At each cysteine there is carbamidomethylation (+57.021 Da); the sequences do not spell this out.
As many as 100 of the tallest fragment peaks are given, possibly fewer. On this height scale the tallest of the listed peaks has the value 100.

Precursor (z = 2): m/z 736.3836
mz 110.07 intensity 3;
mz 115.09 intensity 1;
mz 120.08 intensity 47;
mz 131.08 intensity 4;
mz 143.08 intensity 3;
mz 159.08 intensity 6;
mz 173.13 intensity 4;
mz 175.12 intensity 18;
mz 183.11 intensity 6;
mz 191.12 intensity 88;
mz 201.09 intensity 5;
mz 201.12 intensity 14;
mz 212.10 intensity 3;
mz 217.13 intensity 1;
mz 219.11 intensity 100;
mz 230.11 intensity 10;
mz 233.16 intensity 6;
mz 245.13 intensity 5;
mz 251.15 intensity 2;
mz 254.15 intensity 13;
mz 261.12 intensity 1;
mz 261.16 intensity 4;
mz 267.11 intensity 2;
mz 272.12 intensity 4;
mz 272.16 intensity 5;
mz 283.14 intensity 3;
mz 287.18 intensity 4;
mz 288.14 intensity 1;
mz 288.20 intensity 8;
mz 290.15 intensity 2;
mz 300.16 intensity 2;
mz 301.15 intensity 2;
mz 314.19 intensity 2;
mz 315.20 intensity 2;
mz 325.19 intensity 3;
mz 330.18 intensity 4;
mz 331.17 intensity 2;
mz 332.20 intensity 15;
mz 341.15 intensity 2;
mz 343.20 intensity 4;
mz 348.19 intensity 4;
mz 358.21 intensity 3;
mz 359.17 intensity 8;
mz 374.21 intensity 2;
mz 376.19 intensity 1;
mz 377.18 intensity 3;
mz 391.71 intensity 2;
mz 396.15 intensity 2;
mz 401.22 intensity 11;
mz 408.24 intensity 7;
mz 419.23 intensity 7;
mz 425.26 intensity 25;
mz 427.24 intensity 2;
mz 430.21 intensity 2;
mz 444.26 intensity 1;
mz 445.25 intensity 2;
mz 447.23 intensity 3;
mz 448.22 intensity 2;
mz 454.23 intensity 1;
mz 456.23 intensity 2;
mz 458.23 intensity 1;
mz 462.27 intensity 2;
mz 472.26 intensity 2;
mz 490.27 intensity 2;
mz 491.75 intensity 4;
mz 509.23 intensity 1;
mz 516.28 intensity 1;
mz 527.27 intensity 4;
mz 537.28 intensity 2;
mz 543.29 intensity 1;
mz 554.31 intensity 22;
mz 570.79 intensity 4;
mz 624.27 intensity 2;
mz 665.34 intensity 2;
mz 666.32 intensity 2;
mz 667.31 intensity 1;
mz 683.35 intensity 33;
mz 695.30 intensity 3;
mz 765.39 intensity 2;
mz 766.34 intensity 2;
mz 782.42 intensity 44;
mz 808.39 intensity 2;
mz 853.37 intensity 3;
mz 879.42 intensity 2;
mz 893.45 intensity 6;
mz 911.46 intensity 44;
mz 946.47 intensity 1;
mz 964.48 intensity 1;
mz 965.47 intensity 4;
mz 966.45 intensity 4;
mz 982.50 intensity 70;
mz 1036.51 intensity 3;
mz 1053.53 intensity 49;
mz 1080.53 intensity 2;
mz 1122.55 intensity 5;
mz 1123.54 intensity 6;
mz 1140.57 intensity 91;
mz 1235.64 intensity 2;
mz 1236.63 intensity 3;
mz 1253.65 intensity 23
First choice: AFLSAAEVEEHLR
Reliability: 99%
Modified residues: none
Molecular formula: C65H102N18O21
Calculated monoisotopic mass: 1470.7467 Da
Protein's organism: Homo sapiens
Order not shown by the fragments: A1-F2
Identified fragments: 219.11 b2, 1140.57 y10, 191.12 a2, 982.50 y8, 1053.53 y9, 120.08 imm(F), 782.42 y6, 911.46 y7, 683.35 y5, 425.26 y3, 1253.65 y11, 554.31 y4, 175.12 y1, 332.20 b3, 201.12 int. LS, 254.15 int. LSA-H2O, 401.22 b4-H2O, 230.11 int. SAA, 288.20 y2, 408.24 y3-NH3, 419.23 b4, 183.11 int. LS-H2O, 893.45 y7-H2O, 159.08 int. SA, 233.16 int. FL-CO, 1123.54 y10-NH3, 272.16 int. LSA, 1122.55 y10-H2O, 201.09 int. AE, 173.13 int. LS-CO, 570.79 y10++, 348.19 int. FLS, 330.18 int. FLS-H2O, 527.27 y9++, 131.08 int. SA-CO, 491.75 y8++, 965.47 y8-NH3, 343.20 int. LSAA, 261.16 int. FL, 272.12 int. AAE, 212.10 int. SAA-H2O, 1036.51 y9-NH3, 447.23 y7-H2O++, 143.08 int. AA, 110.07 imm(H), 1236.63 y11-NH3, 666.32 y5-NH3, 490.27 b5, 391.71 y6++, 472.26 b5-H2O, 251.15 int. HL, 537.28 y4-NH3, 396.15 int. EEH, 1235.64 y11-H2O, 267.11 int. EH, 314.19 b3-H2O, 665.34 y5-H2O, 300.16 int. AEV, 462.27 a5, 456.23 y7++, 765.39 y6-NH3, 964.48 y8-H2O, 509.23 int. EEHL, 543.29 b6-H2O, 115.09 int. AA-CO

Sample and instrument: Organism: Homo sapiens. The sample: clinical group: histologically normal; time: adult; material: kidney; extract: basic reversed-phase peptide fractionation; method: basic reversed-phase fractionation, LTQ Orbitrap Velos; fraction: 10. Dissociation method: HCD.